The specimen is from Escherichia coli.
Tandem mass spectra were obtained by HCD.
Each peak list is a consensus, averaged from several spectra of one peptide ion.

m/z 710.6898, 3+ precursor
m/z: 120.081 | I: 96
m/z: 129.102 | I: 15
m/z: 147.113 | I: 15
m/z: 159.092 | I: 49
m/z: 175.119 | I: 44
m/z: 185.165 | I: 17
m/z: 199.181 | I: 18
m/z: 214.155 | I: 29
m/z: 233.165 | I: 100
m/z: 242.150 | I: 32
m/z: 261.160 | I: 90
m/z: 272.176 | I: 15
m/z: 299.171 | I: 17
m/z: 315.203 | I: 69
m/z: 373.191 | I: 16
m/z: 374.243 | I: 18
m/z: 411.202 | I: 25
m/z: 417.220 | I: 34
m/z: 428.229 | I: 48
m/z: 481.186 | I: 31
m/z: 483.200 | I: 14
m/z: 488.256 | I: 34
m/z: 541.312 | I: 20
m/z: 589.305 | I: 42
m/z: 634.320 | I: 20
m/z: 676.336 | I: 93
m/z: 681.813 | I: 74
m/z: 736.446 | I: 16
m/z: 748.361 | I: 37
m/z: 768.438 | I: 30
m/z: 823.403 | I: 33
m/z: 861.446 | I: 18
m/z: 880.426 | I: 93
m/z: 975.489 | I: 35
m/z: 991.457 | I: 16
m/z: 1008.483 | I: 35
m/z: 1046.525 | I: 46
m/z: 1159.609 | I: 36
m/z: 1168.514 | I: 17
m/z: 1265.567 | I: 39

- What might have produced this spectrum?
  QLWILGGPPC(+57.02)QGFSTAGNAR
Certainty: 0.99
Competing matches: none in contention

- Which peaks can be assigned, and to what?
  m/z 120.081: imm F
m/z 159.092: imm W
m/z 175.119: y1
m/z 214.155: a2
m/z 242.150: b2
m/z 411.202: b3-NH3
m/z 417.220: y4
m/z 428.229: b3
m/z 483.200: internal PPC(+57.02)Q
m/z 488.256: y5
m/z 541.312: b4
m/z 589.305: y6
m/z 676.336: y7
m/z 681.813: y13 2+
m/z 768.438: b7
m/z 823.403: y8
m/z 880.426: y9
m/z 991.457: y10-NH3
m/z 1008.483: y10
m/z 1168.514: y11
m/z 1265.567: y12